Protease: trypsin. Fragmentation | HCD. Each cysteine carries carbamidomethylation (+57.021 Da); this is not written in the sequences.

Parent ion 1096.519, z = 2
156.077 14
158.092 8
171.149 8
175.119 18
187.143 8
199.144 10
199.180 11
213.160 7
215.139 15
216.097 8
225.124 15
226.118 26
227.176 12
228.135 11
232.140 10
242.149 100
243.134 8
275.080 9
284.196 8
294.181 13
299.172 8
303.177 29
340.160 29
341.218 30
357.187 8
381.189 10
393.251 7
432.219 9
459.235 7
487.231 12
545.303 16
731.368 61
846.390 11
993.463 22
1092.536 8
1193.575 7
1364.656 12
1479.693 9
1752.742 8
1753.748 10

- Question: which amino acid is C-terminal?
  Arginine (R)

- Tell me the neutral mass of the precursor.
  Result 2191.023 Da; calc: (m/z − 1.00728) × 2.

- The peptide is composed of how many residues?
  Residue count: 20.

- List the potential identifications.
  LQVVNCNGNTVFDGELEAGR (very strong, 99%)

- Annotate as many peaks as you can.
  b2+ = 242.149, y7+ = 731.368, b3+ = 341.218, y3+ = 303.177, y9+ = 993.463, y1+ = 175.119, y5+ = 545.303, int EL-CO = 215.139, b2-NH3+ = 225.124, int QV = 228.135, y8+ = 846.390, y16+ isotope = 1753.748, int VV = 199.144, y2+ = 232.140, int NC = 275.080, y4+ = 432.219, y10+ = 1092.536, int EL = 243.134, y1-NH3+ = 158.092, int VV-CO = 171.149, int NT = 216.097, y16+ = 1752.742, y11+ = 1193.575

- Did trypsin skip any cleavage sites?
  Zero.

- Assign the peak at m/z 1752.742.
  The ion at m/z 1752.742 is y16+, corresponding to the last 16 residues (NCNGNTVFDGELEAGR), charge 1+.

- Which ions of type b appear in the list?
  b2 and b3.